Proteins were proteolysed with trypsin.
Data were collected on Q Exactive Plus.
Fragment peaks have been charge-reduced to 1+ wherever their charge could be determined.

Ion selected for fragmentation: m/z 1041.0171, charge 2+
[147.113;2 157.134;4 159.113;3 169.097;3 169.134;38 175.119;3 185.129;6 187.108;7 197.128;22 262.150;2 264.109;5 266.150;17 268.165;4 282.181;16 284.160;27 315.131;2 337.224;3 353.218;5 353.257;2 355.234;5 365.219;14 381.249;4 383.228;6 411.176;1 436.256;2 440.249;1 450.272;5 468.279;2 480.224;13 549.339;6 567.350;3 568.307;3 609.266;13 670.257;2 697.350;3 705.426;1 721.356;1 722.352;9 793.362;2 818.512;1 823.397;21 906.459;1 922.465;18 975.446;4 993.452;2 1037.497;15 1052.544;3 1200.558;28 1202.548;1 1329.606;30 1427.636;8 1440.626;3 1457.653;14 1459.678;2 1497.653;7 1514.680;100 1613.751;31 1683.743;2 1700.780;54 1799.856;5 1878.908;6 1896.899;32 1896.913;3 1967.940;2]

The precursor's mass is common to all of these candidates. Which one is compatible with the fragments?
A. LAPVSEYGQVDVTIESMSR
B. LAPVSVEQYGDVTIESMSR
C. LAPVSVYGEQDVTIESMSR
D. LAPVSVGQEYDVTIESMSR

D, that is, LAPVSVGQEYDVTIESMSR.

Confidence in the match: 99%
Fragment ions: {"1514.68": "y13", "1700.78": "y15", "169.13": "int. PV-CO", "1896.90": "y17", "1613.75": "y14", "1329.61": "y11", "1200.56": "y10", "284.16": "int. PVS", "197.13": "int. PV", "823.40": "y7", "922.47": "y8", "266.15": "int. PVS-H2O", "282.18": "b3", "1037.50": "y9", "1457.65": "y12", "480.22": "y4", "609.27": "y5", "722.35": "y6", "1497.65": "y13-NH3", "187.11": "int. VS", "185.13": "b2", "549.34": "b6-H2O", "383.23": "int. PVSV", "450.27": "b5-H2O", "1799.86": "y16", "157.13": "a2", "268.17": "int. APV", "381.25": "b4", "175.12": "y1", "1440.63": "y12-NH3", "568.31": "int. PVSVGQ", "159.11": "int. VS-CO", "567.35": "b6", "169.10": "int. AP", "262.15": "y2", "353.26": "a4", "315.13": "int. GQE", "1967.94": "y18", "1683.74": "y15-NH3", "468.28": "b5", "440.25": "int. PVSVG"}